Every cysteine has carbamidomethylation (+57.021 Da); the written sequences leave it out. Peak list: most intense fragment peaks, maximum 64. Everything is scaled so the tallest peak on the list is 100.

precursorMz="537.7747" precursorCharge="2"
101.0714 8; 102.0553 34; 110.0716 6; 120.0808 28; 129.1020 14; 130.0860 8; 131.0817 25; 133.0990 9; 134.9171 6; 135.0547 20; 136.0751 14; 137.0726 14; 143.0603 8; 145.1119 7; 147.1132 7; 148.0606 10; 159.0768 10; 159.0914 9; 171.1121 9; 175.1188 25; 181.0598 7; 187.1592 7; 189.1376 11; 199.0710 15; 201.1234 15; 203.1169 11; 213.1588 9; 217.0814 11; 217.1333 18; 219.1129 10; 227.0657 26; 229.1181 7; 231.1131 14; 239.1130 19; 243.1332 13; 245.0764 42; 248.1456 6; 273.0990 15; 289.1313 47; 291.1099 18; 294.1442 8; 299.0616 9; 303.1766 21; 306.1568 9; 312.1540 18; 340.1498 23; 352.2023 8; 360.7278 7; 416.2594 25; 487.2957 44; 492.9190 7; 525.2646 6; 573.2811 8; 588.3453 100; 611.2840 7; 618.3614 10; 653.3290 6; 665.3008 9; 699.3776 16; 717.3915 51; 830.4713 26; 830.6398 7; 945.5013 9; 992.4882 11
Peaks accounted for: {"175.1188": "y1 +R", "303.1766": "y2 +Q", "416.2594": "y3 +L", "487.2957": "y4 +A", "588.3453": "y5 +T", "717.3915": "y6 +E", "830.4713": "y7 +L", "945.5013": "y8 +D", "245.0764": "b2 +ED", "699.3776": "y6-H2O", "227.0657": "b2-H2O", "340.1498": "b3-H2O", "102.0553": "a1", "217.0814": "a2", "201.1234": "int. DL-CO", "229.1181": "int. DL", "243.1332": "int. LE", "101.0714": "Imm-Q"}
Top hit: EDLETALQR 0.99
PTMs: none; Molecular formula: C44H75N13O18; Monoisotopic mass: 1073.5353 Da; Precursor mass error: -0.4 ppm; Matched intensity: 48%; Bond coverage: 8 of 8; Taxon: Physcomitrium patens; Measured neutral mass: 1073.535 Da; Order not shown by the fragments: none

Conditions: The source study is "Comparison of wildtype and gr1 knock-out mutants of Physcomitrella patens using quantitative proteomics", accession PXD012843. Sampled organism(s): Physcomitrium patens. Sample details: material: protonema; treatment: high light; time: 1 h; mixed genotypes: wild type background (plastid roGFP2 sensor line) and gr1 knockout. Proteolytic enzyme: trypsin. Acquisition details: instrument Q Exactive, fragmentation HCD.